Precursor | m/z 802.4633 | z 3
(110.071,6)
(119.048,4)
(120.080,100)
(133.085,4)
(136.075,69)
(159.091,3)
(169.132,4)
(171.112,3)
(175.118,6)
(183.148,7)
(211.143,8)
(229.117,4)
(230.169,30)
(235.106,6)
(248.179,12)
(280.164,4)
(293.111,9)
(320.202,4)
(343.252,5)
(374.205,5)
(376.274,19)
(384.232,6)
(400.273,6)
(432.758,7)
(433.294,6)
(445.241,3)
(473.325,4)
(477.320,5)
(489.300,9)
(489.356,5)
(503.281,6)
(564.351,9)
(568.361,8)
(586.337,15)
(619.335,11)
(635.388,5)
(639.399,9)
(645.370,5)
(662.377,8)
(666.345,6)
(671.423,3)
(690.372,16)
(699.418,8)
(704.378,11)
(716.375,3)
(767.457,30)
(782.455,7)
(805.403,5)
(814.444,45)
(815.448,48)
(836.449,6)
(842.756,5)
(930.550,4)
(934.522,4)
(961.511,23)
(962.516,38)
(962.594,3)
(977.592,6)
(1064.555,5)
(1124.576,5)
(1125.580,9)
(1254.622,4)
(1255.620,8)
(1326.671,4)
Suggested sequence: (+229.16)-GLPAAQPLYAVVDVFASTK(+229.16) [0.98]
Theoretical neutral mass: 2404.3772 Da
Precursor mass error: -3.8 ppm
Bonds covered: 10 of 18
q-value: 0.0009
Observed mass: 2404.368 Da
Order taken from the database: G1-L2, P3-A4, P7-L8, Y9-V14
Annotated peaks:
- y1, 376.274
- y2, 477.320
- y3, 564.351
- y4, 635.388
- y5, 782.455
- b2, 400.273
- b4, 568.361
- b5, 639.399
- b6, 767.457
- b8, 977.592
- int PLY, 374.205
- int PLYA, 445.241
- Imm-F, 120.080
- Imm-Y, 136.075
- whole tag, 230.169

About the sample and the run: Enzymatic digestion was performed using trypsin. Dissociation method: HCD.